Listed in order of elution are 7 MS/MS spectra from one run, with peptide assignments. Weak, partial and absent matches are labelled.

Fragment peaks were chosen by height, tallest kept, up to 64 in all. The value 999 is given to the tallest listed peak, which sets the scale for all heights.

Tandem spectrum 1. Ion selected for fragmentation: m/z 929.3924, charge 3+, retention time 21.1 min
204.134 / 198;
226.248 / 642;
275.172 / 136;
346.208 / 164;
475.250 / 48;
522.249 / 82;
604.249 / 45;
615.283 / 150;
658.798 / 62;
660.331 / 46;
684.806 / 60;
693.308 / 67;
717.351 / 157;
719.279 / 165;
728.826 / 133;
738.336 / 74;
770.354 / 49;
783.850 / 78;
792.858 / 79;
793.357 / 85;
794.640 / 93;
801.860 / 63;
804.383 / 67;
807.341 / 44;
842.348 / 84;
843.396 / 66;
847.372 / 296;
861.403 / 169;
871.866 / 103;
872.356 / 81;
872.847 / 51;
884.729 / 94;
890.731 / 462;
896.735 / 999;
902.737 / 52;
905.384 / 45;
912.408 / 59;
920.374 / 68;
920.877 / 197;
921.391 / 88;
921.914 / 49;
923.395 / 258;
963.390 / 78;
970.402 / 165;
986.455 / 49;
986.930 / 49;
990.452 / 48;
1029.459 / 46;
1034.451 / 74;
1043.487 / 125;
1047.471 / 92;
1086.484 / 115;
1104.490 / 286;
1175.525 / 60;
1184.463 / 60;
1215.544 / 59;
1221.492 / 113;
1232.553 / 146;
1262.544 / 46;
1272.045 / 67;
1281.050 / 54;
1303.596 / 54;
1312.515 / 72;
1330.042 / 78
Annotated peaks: 204.13 (y2 +GK); 275.17 (y3 +A); 346.21 (y4 +A); 475.25 (y5 +E); 660.33 (y8 +GGA); 717.35 (y9 +G); 804.38 (y10 +S); 861.40 (y11 +G); 990.45 (y12 +E); 1047.47 (y13 +G); 1104.49 (y14 +G); 1175.53 (y15 +A); 1232.55 (y16 +G); 1303.60 (y17 +A); 970.40 (y23²⁺); 1034.45 (y24²⁺ +K); 604.25 (b6); 719.28 (b7 +D); 847.37 (b8 +K); 1043.49 (b10 +PV); 522.25 (b10²⁺); 615.28 (b12²⁺ +GE); 658.80 (b13²⁺ +S); 963.39 (b20²⁺); 843.40 (y11-H2O); 1029.46 (y13-H2O); 1086.48 (y14-H2O); 693.31 (b14-H3PO4²⁺); 728.83 (b15-H3PO4²⁺); 792.86 (b17-H3PO4²⁺); 896.74 (prec-H3PO4³⁺); 923.40 (prec-H2O³⁺); 793.36 (b17-H3PO4²⁺ iso1)
Rank 1: KGSC(cam)GNDKPVGESS(ph)AGAGGEGSGGGAEAAGK
Match confidence: 0.75
Alternative assignments: KGSC(cam)GNDKPVGES(ph)SAGAGGEGSGGGAEAAGK, 0.20
Observed mass: 2785.155 Da

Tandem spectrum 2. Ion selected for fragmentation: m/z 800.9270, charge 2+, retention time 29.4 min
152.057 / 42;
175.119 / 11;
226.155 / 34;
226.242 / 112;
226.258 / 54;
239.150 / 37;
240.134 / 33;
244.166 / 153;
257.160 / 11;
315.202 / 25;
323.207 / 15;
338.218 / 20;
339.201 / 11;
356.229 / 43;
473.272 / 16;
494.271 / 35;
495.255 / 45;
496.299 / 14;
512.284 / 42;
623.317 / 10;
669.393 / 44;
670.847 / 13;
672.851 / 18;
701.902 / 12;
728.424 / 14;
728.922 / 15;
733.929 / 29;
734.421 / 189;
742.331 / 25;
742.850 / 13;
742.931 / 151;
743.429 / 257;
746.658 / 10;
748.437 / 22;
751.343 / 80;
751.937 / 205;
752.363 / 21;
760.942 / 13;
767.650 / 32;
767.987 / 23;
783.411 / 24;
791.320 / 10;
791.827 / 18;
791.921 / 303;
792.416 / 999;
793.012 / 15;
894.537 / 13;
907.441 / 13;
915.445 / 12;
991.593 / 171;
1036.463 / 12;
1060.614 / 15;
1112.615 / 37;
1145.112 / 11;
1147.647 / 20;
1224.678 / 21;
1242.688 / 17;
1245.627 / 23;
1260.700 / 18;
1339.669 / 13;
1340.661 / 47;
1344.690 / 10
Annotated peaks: 244.17 (y2 +PK); 315.20 (y3 +A); 473.27 (y5 +SA); 669.39 (y7 +PV); 894.54 (y9 +PK); 991.59 (y10 +P); 496.30 (y10²⁺); 1245.63 (y12 +SS(ph)); 623.32 (y12²⁺); 1344.69 (y13 +V); 672.85 (y13²⁺); 257.16 (b2 +QK); 356.23 (b3 +V); 226.16 (y2-H2O); 1060.61 (y11-H3PO4); 1147.65 (y12-H3PO4); 239.15 (b2-H2O); 240.13 (b2-NH3); 338.22 (b3-H2O); 339.20 (b3-NH3); 512.28 (b5-H3PO4); 1339.67 (b13-H2O); 1340.66 (b13-NH3); 751.94 (prec-H3PO4²⁺); 791.92 (prec-H2O²⁺); 792.42 (prec-NH3²⁺); 323.21 (int(PPK))
Rank 1: QKVSS(ph)PPKPVSAAPK
Match confidence: 0.85
Alternative assignments: QKVS(ph)SPPKPVSAAPK, 0.15
Matched intensity: 62% | Bonds covered: 8 of 14 | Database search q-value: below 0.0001 | Observed mass: 1599.839 Da

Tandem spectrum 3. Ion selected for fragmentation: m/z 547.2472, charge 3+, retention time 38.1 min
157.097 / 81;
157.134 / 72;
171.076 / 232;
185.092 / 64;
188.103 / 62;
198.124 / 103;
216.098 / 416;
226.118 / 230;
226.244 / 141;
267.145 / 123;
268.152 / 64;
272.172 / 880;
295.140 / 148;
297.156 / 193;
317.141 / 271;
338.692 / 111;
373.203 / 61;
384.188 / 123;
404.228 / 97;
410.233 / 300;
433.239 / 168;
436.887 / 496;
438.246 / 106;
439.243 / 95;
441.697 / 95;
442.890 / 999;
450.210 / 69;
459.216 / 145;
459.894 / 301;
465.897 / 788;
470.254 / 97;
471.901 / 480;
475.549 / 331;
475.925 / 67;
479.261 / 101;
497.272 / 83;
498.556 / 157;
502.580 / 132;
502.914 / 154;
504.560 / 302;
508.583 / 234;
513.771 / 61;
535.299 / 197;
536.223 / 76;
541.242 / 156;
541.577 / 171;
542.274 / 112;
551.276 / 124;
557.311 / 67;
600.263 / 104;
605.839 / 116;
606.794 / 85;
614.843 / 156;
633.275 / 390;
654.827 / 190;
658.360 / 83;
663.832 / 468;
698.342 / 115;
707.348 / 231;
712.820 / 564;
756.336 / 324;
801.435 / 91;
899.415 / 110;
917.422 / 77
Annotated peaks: 272.17 (y2 +PR); 536.22 (y4 +PS(ph)); 633.28 (y5 +P); 317.14 (y5²⁺); 600.26 (y10²⁺); 712.82 (y12²⁺ +PQ); 475.55 (y12³⁺); 756.34 (y13²⁺ +S); 504.56 (y13³⁺); 216.10 (b3 +GAS); 438.25 (y4-H3PO4); 535.30 (y5-H3PO4); 268.15 (y5-H3PO4²⁺); 917.42 (y8-H3PO4); 459.22 (y8-H3PO4²⁺); 551.28 (y10-H3PO4²⁺); 663.83 (y12-H3PO4²⁺); 707.35 (y13-H3PO4²⁺); 295.14 (b4-H2O); 188.10 (a3); 541.24 (prec-H2O³⁺); 297.16 (int(PQA)); 384.19 (int(ASPQ)); 541.58 (prec-H2O³⁺ iso1)
Rank 1: GASPQAIS(ph)SKPPS(ph)PR
Match confidence: 0.80
Alternative assignments: GASPQAISS(ph)KPPS(ph)PR, 0.15
Observed mass: 1638.720 Da

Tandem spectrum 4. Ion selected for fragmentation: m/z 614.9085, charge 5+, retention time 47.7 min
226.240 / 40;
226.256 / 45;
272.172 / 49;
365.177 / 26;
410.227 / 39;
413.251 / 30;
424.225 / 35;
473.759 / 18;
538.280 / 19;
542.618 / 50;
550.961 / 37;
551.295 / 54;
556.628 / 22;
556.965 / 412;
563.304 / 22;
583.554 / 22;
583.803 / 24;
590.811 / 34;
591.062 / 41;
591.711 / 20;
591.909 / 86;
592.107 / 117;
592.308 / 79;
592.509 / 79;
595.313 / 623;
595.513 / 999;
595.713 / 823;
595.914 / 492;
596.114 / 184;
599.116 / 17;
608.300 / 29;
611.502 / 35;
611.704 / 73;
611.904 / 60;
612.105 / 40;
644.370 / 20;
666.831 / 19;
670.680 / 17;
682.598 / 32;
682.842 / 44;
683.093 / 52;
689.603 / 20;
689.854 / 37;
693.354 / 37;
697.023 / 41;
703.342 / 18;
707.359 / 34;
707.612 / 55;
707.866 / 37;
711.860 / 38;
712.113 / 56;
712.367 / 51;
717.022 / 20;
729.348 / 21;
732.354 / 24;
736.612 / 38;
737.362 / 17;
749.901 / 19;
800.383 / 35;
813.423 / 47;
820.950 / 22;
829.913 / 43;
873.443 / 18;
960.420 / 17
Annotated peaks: 413.25 (y8²⁺); 424.23 (b7²⁺); 473.76 (b8²⁺ +V); 538.28 (b9²⁺ +E); 666.83 (b11²⁺ +QE); 820.95 (y16-H3PO4²⁺); 693.35 (b6-NH3); 595.31 (prec-H3PO4⁵⁺); 611.50 (prec-NH3⁵⁺); 595.51 (prec-H3PO4⁵⁺ iso1); 595.71 (prec-H3PO4⁵⁺ iso2); 595.91 (prec-H3PO4⁵⁺ iso3); 611.70 (prec-NH3⁵⁺ iso1); 611.90 (prec-NH3⁵⁺ iso2); 612.11 (prec-NH3⁵⁺ iso3)
Rank 1: KVQEQPHVEQESAFSTRPS(ph)PARPVSAK
Match confidence: 0.25
Alternative assignments: KVQEQPHVEQES(ph)AFSTRPSPARPVSAK, 0.10; KVQEQPHVEQESAFS(ph)TRPSPARPVSAK, 0.10; KVQEQPHVEQESAFSTRPSPARPVS(ph)AK, 0.05
Observed mass: 3069.506 Da

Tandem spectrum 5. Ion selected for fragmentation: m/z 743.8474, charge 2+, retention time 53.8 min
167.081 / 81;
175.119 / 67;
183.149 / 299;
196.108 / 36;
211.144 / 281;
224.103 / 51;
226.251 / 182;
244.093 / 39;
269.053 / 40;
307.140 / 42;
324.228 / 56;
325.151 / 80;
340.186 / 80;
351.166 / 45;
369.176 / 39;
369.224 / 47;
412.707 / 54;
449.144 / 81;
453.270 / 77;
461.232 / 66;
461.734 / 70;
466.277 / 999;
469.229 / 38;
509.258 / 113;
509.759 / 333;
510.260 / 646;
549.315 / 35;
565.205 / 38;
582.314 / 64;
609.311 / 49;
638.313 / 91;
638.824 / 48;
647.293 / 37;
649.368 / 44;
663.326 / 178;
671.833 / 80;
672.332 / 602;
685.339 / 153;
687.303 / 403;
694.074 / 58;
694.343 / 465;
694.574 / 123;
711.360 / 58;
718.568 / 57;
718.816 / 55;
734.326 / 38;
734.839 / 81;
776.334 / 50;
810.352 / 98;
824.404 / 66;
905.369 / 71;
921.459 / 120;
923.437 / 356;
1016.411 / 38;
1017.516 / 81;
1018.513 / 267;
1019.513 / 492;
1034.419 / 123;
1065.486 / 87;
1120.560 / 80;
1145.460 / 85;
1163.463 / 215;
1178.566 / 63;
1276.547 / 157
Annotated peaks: 175.12 (y1 +R); 369.22 (y3 +PP); 466.28 (y4 +P); 647.29 (y5 +T(ph)); 776.33 (y6 +E); 905.37 (y7 +E); 1034.42 (y8 +E); 1163.46 (y9 +E); 1276.55 (y10 +I); 687.30 (y11²⁺ +P); 211.14 (b2 +LP); 324.23 (b3 +I); 453.27 (b4 +E); 582.31 (b5 +E); 711.36 (b6 +E); 549.32 (y5-H3PO4); 1016.41 (y8-H2O); 1065.49 (y9-H3PO4); 1145.46 (y9-H2O); 1178.57 (y10-H3PO4); 638.31 (y11-H3PO4²⁺); 923.44 (b8-H3PO4); 183.15 (a2); 734.84 (prec-H2O²⁺); 340.19 (int(PIE)); 469.23 (int(PIEE))
Rank 1: LPIEEEET(ph)PPPR
Match confidence: 0.99
Matched intensity: 43% | Bonds covered: 10 of 11 | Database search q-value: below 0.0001 | Observed mass: 1485.680 Da

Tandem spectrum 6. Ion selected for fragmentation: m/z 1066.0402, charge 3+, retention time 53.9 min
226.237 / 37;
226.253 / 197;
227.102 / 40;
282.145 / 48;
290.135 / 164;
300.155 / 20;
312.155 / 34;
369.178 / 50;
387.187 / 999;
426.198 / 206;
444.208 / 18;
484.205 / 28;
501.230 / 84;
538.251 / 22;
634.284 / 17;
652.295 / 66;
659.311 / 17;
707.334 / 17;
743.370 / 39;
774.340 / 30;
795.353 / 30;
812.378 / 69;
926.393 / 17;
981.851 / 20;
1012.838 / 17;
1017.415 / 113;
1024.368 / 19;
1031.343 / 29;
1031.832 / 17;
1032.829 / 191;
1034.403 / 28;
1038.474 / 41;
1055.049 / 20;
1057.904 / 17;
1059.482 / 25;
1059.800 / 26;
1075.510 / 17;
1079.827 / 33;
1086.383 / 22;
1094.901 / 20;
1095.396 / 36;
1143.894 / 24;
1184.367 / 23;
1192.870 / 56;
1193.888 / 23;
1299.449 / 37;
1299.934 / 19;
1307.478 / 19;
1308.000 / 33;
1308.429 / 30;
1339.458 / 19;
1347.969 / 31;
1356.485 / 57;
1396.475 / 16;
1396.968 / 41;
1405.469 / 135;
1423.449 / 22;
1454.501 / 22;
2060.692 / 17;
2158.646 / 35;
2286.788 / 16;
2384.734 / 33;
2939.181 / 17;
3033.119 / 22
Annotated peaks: 290.14 (y3 +PSS); 387.19 (y4 +P); 501.23 (y5 +N); 812.38 (y8 +PDV); 1038.47 (y10 +PE); 659.31 (b7); 774.34 (b8 +D); 1423.45 (b13); 2158.65 (b19); 1079.83 (b19²⁺); 2384.73 (b21 +PE); 1192.87 (b21²⁺); 1405.47 (b25²⁺); 369.18 (y4-H2O); 484.21 (y5-NH3); 795.35 (y8-NH3); 1024.37 (b10-H3PO4); 1454.50 (b14-H3PO4); 1143.89 (b21-H3PO4²⁺); 1184.37 (b21-NH3²⁺); 1299.45 (b24-H3PO4²⁺); 1356.49 (b25-H3PO4²⁺); 1396.48 (b25-H2O²⁺); 1396.97 (b25-NH3²⁺); 227.10 (int(PE)); 282.15 (int(PPS)); 312.16 (int(PDV)); 426.20 (int(PDVN)); 538.25 (int(PEPDV)); 652.30 (int(PEPDVN))
Rank 1: GGATTDRDS(ph)T(ph)GEDEM(ox)DDDNPEPDVNPPSS
Match confidence: 0.90
Matched intensity: 67% | Bonds covered: 8 of 28 | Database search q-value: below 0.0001 | Observed mass: 3195.099 Da

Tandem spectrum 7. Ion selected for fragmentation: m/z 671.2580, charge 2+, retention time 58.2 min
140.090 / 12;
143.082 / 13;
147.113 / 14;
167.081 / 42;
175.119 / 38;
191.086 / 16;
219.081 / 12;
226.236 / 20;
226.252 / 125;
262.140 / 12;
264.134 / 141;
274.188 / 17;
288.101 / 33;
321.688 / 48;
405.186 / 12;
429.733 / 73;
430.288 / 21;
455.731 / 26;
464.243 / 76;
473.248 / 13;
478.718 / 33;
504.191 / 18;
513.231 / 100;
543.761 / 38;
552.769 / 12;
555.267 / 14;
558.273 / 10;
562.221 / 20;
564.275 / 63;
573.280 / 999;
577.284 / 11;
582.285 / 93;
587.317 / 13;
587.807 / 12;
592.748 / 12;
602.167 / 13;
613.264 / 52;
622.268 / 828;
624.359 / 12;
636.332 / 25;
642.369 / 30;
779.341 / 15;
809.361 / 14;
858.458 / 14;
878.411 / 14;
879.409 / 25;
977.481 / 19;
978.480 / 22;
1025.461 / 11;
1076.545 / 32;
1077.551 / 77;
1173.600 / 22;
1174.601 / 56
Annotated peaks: 175.12 (y1 +R); 274.19 (y2 +V); 430.29 (y3 +R); 642.37 (y5 +PD); 321.69 (y5²⁺); 809.36 (y6 +S(ph)); 405.19 (y6²⁺); 478.72 (y7²⁺ +F); 562.22 (y8²⁺ +S(ph)); 219.08 (b2 +SM); 624.36 (y5-H2O); 858.46 (y7-H3PO4); 429.73 (y7-H3PO4²⁺); 1025.46 (y8-H3PO4); 513.23 (y8-H3PO4²⁺); 288.10 (b3-H3PO4); 602.17 (b5-H3PO4); 191.09 (a2); 622.27 (prec-H3PO4²⁺)
Rank 1: SMS(ph)FS(ph)PDRVR
Match confidence: 0.99
Matched intensity: 39% | Bonds covered: 7 of 9 | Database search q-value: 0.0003 | Observed mass: 1340.501 Da

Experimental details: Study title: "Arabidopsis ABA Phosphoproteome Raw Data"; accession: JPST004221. The sample was prepared from Arabidopsis thaliana. Experimental condition: strain: Col-0; genotype: wild type; material: root; treatment: abscisic acid (ABA); dose: 50 µM; time: 0 min; extract: phosphopeptide enrichment (HAMMOC). The digestion used trypsin. Instrument: Q Exactive; fragmentation: HCD.